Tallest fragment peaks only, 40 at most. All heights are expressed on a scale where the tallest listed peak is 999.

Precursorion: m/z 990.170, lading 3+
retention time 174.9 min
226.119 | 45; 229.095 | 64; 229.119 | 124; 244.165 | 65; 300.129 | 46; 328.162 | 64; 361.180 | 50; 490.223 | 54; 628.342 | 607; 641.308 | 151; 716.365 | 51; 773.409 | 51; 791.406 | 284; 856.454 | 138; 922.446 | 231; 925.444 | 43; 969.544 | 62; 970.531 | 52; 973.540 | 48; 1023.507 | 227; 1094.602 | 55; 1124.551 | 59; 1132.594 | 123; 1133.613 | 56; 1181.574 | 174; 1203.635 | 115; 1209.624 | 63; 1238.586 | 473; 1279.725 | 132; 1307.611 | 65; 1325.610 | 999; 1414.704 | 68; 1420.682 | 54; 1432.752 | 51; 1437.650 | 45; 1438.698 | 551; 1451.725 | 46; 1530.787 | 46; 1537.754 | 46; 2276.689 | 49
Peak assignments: 361.18 (y3 +ADR), 628.34 (y6 +PGI), 791.41 (y7 +Y), 922.45 (y8 +M), 1023.51 (y9 +T), 1124.55 (y10 +T), 1181.57 (y11 +G), 1238.59 (y12 +G), 1325.61 (y13 +S), 1438.70 (y14 +L), 1537.75 (y15 +V), 229.12 (b2 +DI), 856.45 (b7), 969.54 (b8 +L), 1132.59 (b9 +Y), 1203.64 (b10 +A), 716.37 (b12^2 +NN), 1530.79 (b13 +V), 1307.61 (y13-18), 1420.68 (y14-18), 1414.70 (b12-17), 229.10 (internal-NN), 300.13 (internal-ANN), 328.16 (internal-NNV)
Best hit: DIDIRKDLYANNVLSGGTTMYPGIADR, 99%
Modifications: none
Formula: C128H206N36O43S
Bonds covered: 16 of 26
Precursor neutral mass: 2967.488 Da
Order taken from the database: D1-I2, D3-D7, P22-I24, A25-R27

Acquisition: Species of origin: Homo sapiens. Recorded for this sample: material: colon mucosa biopsy (sigmoid); clinical group: ulcerative colitis (non-inflamed tissue); method: nanoLC C18, Q Exactive Plus, positive DDA, label-free. The spectra were recorded with HCD fragmentation.